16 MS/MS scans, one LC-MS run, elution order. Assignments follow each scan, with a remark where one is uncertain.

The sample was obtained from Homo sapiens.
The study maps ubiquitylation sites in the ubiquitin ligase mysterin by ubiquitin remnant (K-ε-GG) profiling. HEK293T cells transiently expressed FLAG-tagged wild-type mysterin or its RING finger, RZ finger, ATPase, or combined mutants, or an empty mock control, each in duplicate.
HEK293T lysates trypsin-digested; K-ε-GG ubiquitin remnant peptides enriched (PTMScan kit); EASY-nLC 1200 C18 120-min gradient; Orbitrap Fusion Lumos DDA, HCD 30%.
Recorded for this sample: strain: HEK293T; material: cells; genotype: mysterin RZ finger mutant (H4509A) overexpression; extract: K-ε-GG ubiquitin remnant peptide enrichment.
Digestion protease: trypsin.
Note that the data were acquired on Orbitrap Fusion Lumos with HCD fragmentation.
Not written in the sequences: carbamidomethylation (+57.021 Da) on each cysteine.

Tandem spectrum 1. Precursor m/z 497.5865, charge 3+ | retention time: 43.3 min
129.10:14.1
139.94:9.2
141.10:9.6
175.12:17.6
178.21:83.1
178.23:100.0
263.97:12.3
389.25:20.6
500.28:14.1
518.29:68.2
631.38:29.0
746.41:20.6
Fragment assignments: 175.12 is y1, 389.25 is y3, 500.28 is y4-H2O, 518.29 is y4, 631.38 is y5, 746.41 is y6
Best candidate: K(gg)GESQTDIEITR (prob. 90%)

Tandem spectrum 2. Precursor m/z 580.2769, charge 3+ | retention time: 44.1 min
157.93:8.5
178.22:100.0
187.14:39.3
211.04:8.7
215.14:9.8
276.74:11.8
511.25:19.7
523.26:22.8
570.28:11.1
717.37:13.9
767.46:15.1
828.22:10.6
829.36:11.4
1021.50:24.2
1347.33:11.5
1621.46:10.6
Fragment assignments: 187.14 is a2, 215.14 is b2, 511.25 is y8^2, 1021.50 is y8
Best candidate: TLDTGETPSETK(gg)MSK (prob. 50%); else TLDTGETPSETKMSK(gg) (prob. 10%)
Localization is not certain.

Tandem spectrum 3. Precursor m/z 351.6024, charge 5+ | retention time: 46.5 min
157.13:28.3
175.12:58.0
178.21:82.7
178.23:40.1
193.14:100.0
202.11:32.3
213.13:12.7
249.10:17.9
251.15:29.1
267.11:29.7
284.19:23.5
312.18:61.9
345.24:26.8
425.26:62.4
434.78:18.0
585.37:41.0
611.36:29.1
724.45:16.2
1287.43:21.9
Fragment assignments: 157.13 is a2, 175.12 is y1, 213.13 is y3^2, 312.18 is y2, 425.26 is y3, 611.36 is y5, 724.45 is y6
Best candidate: ALEHLHSK(gg)LSVIHR (prob. 90%)

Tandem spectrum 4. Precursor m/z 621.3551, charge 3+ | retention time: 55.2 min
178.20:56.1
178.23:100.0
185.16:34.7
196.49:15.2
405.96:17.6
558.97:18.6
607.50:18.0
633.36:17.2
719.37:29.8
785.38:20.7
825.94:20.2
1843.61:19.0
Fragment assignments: 185.16 is a2, 633.36 is y11^2, 719.37 is y13^2
Best candidate: LVLVGDGGTGKTTFVK(gg)R (prob. 30%); else LVLVGDGGTGK(gg)TTFVKR (prob. 30%)
Localization is not certain.

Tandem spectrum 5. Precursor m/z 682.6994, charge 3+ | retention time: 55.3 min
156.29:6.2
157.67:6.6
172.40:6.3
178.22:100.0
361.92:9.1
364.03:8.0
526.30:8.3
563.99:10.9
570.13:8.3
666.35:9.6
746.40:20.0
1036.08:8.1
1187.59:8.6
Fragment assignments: 746.40 is y6, 1187.59 is b10
Best candidate: K(gg)TKNLSSNEAISLEEIR (prob. 35%); else KTK(gg)NLSSNEAISLEEIR (prob. 25%)
Localization is not certain.

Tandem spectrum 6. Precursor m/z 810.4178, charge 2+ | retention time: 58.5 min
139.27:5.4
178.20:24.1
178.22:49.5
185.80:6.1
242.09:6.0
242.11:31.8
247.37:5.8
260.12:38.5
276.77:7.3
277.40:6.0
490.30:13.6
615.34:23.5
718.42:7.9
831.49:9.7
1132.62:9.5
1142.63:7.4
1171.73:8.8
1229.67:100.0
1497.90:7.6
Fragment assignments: 242.11 is b3-H2O, 260.12 is b3, 490.30 is y3, 615.34 is y10^2, 718.42 is y5, 831.49 is y6, 1132.62 is y9, 1229.67 is y10
Best candidate: SATMPSDVLEVTK(gg)K (prob. 85%)

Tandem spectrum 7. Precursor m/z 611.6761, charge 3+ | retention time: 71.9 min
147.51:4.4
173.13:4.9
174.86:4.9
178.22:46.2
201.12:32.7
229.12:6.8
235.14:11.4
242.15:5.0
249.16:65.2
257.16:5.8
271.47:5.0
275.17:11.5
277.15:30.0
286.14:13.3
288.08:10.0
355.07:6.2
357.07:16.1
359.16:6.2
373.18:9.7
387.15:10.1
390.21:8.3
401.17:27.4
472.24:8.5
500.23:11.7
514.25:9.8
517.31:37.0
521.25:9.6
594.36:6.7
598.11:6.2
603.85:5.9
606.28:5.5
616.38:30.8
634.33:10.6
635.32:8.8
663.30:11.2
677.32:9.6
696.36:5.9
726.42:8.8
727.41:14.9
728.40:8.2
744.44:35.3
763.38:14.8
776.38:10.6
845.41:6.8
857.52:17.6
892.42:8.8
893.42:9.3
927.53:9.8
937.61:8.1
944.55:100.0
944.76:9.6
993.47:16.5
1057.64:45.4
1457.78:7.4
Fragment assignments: 173.13 is int. IS-CO, 201.12 is int. IS, 249.16 is a2, 257.16 is y2-H2O, 275.17 is y2, 277.15 is b2, 286.14 is int. DGL, 288.08 is int. DDG, 387.15 is int. VDDG, 401.17 is int. DDGL, 517.31 is y3, 606.28 is b5, 616.38 is y4, 663.30 is b6, 727.41 is y5-NH3, 744.44 is y5, 776.38 is b7, 857.52 is y6, 927.53 is y7-NH3, 944.55 is y7, 1057.64 is y8
Best candidate: IYVDDGLISLQVK(gg)QK (prob. 99%)

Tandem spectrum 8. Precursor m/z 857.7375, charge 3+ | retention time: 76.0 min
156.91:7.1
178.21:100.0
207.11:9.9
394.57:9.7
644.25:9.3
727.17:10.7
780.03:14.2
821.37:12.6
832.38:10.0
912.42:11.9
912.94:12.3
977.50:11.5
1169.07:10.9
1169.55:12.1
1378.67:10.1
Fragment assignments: 207.11 is a2, 912.42 is y14^2, 977.50 is y6, 1169.07 is y19^2, 1378.67 is y10
Best candidate: FSPDSTLLATCSADQTCK(gg)IWR (prob. 60%)

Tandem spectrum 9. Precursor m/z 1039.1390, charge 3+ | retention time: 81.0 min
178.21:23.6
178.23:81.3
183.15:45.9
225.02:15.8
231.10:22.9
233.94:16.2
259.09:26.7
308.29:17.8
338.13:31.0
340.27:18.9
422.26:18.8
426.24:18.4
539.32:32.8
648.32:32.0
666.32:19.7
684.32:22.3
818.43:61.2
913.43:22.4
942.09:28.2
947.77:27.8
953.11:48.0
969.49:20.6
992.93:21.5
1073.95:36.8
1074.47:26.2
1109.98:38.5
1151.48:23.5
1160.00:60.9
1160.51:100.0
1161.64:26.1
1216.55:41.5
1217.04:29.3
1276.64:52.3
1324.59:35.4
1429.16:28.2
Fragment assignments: 231.10 is a2, 259.09 is b2, 338.13 is b3-H2O, 426.24 is int. PLSQ, 539.32 is int. PLSQI, 648.32 is y6, 666.32 is b6-H2O, 684.32 is b6, 818.43 is y8, 953.11 is y24^3, 969.49 is b9, 1073.95 is y17^2, 1151.48 is y19-NH3^2, 1160.00 is y19^2, 1160.51 is y19^2 M+1, 1216.55 is y20^2, 1276.64 is y11, 1429.16 is y24^2
Best candidate: EEPLSQITAYCNSCWDTK(gg)GLEDSVAK (prob. 90%)

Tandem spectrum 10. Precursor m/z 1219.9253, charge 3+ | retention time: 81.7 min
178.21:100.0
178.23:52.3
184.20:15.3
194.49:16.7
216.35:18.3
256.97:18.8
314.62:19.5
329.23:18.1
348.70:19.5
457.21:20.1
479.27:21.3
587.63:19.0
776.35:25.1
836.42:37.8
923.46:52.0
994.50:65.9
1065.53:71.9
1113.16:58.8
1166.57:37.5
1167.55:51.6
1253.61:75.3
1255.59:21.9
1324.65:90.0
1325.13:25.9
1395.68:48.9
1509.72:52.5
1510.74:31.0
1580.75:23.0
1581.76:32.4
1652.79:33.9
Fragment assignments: 457.21 is b4, 776.35 is b7, 836.42 is y8, 923.46 is y9, 994.50 is y10, 1065.53 is y11, 1166.57 is y12, 1167.55 is b22^2, 1253.61 is y13, 1324.65 is y14, 1395.68 is y15, 1509.72 is y16, 1580.75 is y17, 1581.76 is b32-NH3^2
Best candidate: AQQEFATGVMSNK(gg)TVQTAAANAASTAASSAAQNAFK (prob. 90%)

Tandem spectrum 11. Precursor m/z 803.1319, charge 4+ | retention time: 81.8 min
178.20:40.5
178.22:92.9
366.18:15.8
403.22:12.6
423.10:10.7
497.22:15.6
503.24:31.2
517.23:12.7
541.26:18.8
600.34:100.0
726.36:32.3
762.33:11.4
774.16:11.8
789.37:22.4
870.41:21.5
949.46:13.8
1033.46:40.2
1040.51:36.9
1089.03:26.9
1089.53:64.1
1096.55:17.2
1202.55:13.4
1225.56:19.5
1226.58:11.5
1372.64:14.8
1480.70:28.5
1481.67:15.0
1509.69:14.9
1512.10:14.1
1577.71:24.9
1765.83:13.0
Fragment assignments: 366.18 is b3, 497.22 is b4, 517.23 is b7^2, 600.34 is y6, 726.36 is y20^3, 870.41 is b6, 949.46 is y9, 1033.46 is b7, 1040.51 is y19^2, 1089.03 is y20^2, 1089.53 is y20^2 M+1, 1096.55 is y10, 1225.56 is y11, 1372.64 is y12, 1509.69 is y13
Best candidate: DLHMMK(gg)YPPSATTLHFEFYADPGAEVK (prob. 90%)

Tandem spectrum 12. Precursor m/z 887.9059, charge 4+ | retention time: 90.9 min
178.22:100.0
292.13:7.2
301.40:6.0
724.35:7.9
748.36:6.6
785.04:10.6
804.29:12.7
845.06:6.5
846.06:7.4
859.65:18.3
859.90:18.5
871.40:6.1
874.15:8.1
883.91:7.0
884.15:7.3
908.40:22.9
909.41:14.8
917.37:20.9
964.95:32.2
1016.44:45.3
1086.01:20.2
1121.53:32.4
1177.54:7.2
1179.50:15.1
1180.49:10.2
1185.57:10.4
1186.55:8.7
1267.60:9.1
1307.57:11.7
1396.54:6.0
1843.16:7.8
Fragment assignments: 292.13 is int. YQ, 724.35 is y6, 804.29 is b6, 845.06 is y20^3, 908.40 is y15^2, 917.37 is b7, 964.95 is y16^2, 1016.44 is b8, 1086.01 is y17^2, 1121.53 is y18^2, 1179.50 is b9, 1185.57 is y19^2, 1307.57 is b10
Best candidate: (ac)-MDDREDLVYQAK(gg)LAEQAERYDEMVESMK (prob. 90%)

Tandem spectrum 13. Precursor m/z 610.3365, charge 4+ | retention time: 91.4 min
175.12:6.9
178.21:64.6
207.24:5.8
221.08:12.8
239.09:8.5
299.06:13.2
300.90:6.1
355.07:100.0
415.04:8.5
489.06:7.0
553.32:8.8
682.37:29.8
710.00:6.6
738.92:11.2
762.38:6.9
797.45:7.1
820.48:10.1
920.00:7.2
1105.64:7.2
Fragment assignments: 175.12 is y1, 553.32 is y9^2, 682.37 is y12^2, 738.92 is y13^2, 797.45 is b7-H2O, 1105.64 is y9
Best candidate: GLK(gg)MAVTFIGNSTAIQELFKR (prob. 60%)

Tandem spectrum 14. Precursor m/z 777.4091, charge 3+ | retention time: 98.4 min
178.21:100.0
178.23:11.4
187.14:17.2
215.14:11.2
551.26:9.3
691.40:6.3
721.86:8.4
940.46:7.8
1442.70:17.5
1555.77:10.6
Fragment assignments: 187.14 is a2, 215.14 is b2, 551.26 is y5, 721.86 is y13^2, 940.46 is y7, 1442.70 is y13, 1555.77 is y14
Best candidate: TLFSNIVLSGGSTLFK(gg)GFGDR (prob. 90%)

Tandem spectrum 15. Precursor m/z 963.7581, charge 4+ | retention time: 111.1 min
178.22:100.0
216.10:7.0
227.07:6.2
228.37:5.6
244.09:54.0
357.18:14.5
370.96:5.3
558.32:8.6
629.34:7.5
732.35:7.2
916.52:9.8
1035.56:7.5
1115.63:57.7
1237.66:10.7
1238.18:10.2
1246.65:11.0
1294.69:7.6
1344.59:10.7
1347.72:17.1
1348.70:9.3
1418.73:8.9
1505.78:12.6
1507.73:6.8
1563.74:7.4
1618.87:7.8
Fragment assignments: 216.10 is a2, 227.07 is b2-NH3, 244.09 is b2, 357.18 is b3, 558.32 is y10^2, 1035.56 is y27^3, 1115.63 is y10, 1237.66 is y23^2, 1246.65 is y11, 1294.69 is b22-H2O^2, 1347.72 is y12, 1418.73 is y13, 1505.78 is y14, 1618.87 is y15
Best candidate: DQIYDIFQK(gg)LNSNTQVVLLSATMPSDVLEVTKK (prob. 90%)

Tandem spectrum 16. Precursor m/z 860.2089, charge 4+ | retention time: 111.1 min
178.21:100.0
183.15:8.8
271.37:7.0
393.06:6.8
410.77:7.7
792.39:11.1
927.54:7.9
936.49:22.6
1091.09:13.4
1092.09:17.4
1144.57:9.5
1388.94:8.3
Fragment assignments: 792.39 is y6, 936.49 is y15^2, 1091.09 is y18^2, 1144.57 is b10
Best candidate: VMQEEIFGPILPIVPVK(gg)NVDEAINFINER (prob. 60%)